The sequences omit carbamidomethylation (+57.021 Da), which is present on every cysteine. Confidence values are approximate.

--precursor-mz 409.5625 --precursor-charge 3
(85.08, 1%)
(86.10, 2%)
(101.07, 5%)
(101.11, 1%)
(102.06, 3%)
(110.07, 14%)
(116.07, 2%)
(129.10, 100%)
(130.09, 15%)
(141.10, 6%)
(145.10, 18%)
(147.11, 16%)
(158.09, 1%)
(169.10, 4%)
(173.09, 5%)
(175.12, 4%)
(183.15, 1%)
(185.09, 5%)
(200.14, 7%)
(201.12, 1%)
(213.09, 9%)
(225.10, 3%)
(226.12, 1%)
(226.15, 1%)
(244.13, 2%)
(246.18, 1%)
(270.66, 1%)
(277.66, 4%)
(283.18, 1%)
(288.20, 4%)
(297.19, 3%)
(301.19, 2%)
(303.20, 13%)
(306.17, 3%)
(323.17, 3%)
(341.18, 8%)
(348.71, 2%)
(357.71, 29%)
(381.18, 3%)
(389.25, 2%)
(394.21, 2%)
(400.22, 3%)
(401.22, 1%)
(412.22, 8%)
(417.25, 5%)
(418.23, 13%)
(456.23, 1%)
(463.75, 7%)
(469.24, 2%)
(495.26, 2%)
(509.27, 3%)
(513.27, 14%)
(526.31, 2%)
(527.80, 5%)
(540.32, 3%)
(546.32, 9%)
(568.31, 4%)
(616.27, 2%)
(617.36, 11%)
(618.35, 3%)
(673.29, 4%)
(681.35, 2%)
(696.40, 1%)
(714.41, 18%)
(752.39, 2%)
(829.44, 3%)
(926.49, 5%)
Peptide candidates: {"TAKPDPAKN(deam)GVK": 0.95}
Mods: deamidation on N9; Monoisotopic mass: 1225.6667 Da; Matched intensity: 81%; Cleavages seen: 10 of 11; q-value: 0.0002; Source protein: Microtubule-associated protein futsch,Electromotor neuron-associated protein 2 (MEDL_48354, A0A8S3TQ29); Order taken from the database: T1-A2
Interpreted peaks:
129.10	y1-H2O
357.71	y7++
714.41	y7
145.10	a2
147.11	y1
130.09	y1-NH3
513.27	b5
303.20	y3
418.23	y4
617.36	y6
546.32	y5
213.09	PD internal
412.22	AKPD internal
341.18	b7++
200.14	AK internal
463.75	y9++
141.10	PA-CO internal
527.80	y10++
926.49	y9
185.09	PD-CO internal
173.09	b2
169.10	PA internal
568.31	PAKN(deam)GV internal
297.19	AKP internal
400.22	y4-H2O
381.18	PDPA internal
509.27	PDPAK internal
829.44	y8
244.13	KN(deam) internal
469.24	PAKN(deam)G internal
301.19	b3
681.35	b7
495.26	b5-H2O
283.18	b3-H2O
101.11	immonium K
226.15	KP internal
246.18	y2

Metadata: This sample is of Mytilus edulis origin. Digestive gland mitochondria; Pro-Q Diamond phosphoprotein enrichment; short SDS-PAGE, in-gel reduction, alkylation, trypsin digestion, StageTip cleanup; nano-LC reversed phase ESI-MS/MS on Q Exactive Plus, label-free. Recorded for this sample: material: digestive gland mitochondria; extract: phosphoprotein enrichment; treatment: hypoxia-reoxygenation (10 min anoxia, 15 min reoxygenation). Cleaved with trypsin.